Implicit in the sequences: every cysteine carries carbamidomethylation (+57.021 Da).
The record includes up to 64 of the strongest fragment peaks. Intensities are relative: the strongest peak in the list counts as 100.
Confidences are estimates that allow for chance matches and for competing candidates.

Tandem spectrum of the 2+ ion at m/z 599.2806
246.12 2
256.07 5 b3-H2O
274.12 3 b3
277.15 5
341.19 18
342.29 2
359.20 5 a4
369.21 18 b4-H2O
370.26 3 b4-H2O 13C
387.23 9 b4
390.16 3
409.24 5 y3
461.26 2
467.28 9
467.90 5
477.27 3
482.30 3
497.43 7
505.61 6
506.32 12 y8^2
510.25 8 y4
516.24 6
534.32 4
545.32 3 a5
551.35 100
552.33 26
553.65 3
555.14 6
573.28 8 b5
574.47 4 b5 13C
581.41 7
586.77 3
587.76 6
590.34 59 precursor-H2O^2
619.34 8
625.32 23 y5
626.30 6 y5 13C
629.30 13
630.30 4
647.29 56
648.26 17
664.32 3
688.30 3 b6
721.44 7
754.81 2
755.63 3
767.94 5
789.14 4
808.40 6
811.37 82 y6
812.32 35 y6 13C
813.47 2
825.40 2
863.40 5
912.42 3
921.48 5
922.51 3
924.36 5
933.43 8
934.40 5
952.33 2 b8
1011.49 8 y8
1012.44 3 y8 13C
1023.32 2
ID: ADSIWDTYAR 0.99
Elemental formula: C53H76N14O18
Calculated mass: 1196.5462 Da
Mass error: +0.4 ppm
Bonds covered: 7 of 9
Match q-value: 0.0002
Source protein: Beta-glucosidase (KP509_17G079800, A0A8T2SZD9)
Position in protein: 112-121
Neutral mass: 1196.547 Da
Order taken from the database: A1-D2, A9-R10

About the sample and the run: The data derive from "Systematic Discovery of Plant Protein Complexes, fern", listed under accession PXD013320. Biological source: Ceratopteris richardii. Experimental condition: run type: fraction series; material: frond extract; extract: native extract, size exclusion chromatography. Enzyme: trypsin. Note that the instrument was Orbitrap Fusion. Expect fragment mass errors of up to 0.5 m/z.